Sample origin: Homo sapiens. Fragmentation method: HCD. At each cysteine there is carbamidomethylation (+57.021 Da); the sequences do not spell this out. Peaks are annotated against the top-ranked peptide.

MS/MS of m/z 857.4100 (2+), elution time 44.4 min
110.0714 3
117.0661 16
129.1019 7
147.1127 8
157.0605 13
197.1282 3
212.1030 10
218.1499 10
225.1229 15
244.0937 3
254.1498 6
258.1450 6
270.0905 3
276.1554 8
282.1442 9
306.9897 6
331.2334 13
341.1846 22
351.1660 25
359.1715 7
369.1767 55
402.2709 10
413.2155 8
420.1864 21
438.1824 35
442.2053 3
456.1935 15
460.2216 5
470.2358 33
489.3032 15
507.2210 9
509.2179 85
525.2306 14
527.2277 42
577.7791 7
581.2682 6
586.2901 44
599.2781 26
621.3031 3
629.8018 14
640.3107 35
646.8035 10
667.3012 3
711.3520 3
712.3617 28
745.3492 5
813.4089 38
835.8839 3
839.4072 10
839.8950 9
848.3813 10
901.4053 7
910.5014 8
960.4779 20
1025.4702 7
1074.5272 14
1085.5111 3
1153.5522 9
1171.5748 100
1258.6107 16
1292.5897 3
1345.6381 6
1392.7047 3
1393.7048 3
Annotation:
* 110.0714 = imm H
* 129.1019 = y1-18
* 147.1127 = y1
* 197.1282 = a2
* 212.1030 = internal-PN
* 225.1229 = b2
* 254.1498 = a3
* 258.1450 = y2-18
* 276.1554 = y2
* 282.1442 = b3
* 341.1846 = a4
* 351.1660 = b4-18
* 359.1715 = internal-PNF
* 369.1767 = b4
* 413.2155 = y3
* 460.2216 = internal-PNFT
* 470.2358 = y4
* 525.2306 = b6-18
* 577.7791 = y10-17^2
* 581.2682 = y5-18
* 586.2901 = y10^2
* 599.2781 = y5
* 629.8018 = y11^2
* 712.3617 = y6
* 745.3492 = y14^2
* 813.4089 = y7
* 901.4053 = b9
* 960.4779 = y8
* 1074.5272 = y9
* 1171.5748 = y10
* 1258.6107 = y11
* 1345.6381 = y12
Top candidate: [Gln->pyro-Glu]-QLGSSSPNFTLEGHEK (99%)
Modified residues: cyclisation to pyroglutamate on the N-terminus
Formula: C74H112N20O27
Precursor error: +2.8 ppm
Intensity explained: 58%
Bonds covered: 14 of 15
Source protein: Coatomer subunit beta' (COPB2, P35606)
Taxon: Homo sapiens
Neutral mass: 1712.805 Da